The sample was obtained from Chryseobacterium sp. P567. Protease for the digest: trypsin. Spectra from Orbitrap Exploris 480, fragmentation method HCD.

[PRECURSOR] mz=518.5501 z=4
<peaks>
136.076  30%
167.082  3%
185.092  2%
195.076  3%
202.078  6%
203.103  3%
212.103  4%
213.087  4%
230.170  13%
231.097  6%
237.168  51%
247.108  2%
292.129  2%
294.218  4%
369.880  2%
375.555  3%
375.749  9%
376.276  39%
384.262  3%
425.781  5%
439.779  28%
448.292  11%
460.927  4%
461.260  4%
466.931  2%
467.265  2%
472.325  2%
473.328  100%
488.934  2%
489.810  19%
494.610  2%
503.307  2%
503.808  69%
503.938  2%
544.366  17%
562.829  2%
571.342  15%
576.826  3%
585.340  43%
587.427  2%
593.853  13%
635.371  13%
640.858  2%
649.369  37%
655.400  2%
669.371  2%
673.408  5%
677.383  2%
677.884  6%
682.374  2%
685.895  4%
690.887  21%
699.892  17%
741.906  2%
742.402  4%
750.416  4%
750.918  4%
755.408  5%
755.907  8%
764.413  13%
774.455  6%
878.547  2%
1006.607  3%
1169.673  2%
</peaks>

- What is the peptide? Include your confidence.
  1. [TMT6plex]-K[TMT6plex]YQQYQTEAPK[TMT6plex] - near certain, 99%

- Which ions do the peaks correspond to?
  376.276 = y(1) | 473.328 = y(2) | 237.168 = y(2)^2 | 544.366 = y(3) | 673.408 = y(4) | 774.455 = y(5) | 587.427 = b(1) | 294.218 = b(1)^2 | 375.749 = b(2)^2 | 878.547 = b(3) | 439.779 = b(3)^2 | 1006.607 = b(4) | 503.808 = b(4)^2 | 1169.673 = b(5) | 585.340 = b(5)^2 | 649.369 = b(6)^2 | 699.892 = b(7)^2 | 764.413 = b(8)^2 | 655.400 = y(4)-H2O | 576.826 = b(5)-NH3^2 | 640.858 = b(6)-NH3^2 | 690.887 = b(7)-H2O^2 | 755.408 = b(8)-H2O^2 | 755.907 = b(8)-NH3^2 | 203.103 = internal TE-CO | 213.087 = internal TE-H2O | 231.097 = internal TE | 292.129 = internal YQ | 136.076 = immonium Y | 230.170 = cleaved tag

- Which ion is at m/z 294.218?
  m/z 294.218 corresponds to b(1)^2, i.e. the first residue (K), charge 2+.

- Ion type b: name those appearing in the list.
  b1, b2, b3, b4, b5, b6, b7 and b8.